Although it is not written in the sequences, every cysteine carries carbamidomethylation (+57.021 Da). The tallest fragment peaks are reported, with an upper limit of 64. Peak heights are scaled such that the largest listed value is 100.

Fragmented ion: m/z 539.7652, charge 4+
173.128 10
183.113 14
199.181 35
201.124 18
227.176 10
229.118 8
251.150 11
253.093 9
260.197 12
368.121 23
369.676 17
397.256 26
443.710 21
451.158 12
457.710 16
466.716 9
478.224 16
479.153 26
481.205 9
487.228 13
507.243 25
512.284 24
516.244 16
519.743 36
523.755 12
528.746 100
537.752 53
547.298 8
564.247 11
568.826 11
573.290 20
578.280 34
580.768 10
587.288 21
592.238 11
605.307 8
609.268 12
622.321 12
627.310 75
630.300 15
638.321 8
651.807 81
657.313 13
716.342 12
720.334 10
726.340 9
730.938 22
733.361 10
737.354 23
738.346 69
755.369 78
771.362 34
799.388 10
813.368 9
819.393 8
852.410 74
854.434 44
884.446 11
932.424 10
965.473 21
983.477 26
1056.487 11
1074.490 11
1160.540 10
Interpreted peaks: 173.128 is int. TV-CO, 183.113 is int. TV-H2O, 201.124 is int. TV, 229.118 is int. VE, 251.150 is int. HI, 253.093 is int. HD, 260.197 is y2, 368.121 is int. DDH, 369.676 is y6-NH3 2+, 397.256 is y3, 443.710 is b7 2+, 478.224 is b8-H2O 2+, 481.205 is int. DDHI, 487.228 is b8 2+, 512.284 is y4, 528.746 is b9-H2O 2+, 537.752 is b9 2+, 547.298 is b4, 578.280 is b10-H2O 2+, 587.288 is b10 2+, 627.310 is y5, 651.807 is b11 2+, 737.354 is y6-H2O, 738.346 is y6-NH3, 755.369 is y6, 799.388 is b6, 854.434 is y7, 965.473 is y8-H2O, 983.477 is y8, 1056.487 is b9-H2O, 1074.490 is b9
Best match: (carb)-VTFRHDSSTVEVQDDHIK
Match probability: 0.99
Mods: carbamylation on the N-terminus
Chemical formula: C91H142N28O33
Calculated mass: 2155.0294 Da
Explained intensity: 62%

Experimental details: The specimen is from Homo sapiens. Sample conditions: strain: U2OS; treatment: hydroxyurea; time: 24 h; extract: His10-SUMO-2 conjugate purification (denaturing). The protein sample was treated with trypsin for digestion. Method used for fragmentation: HCD.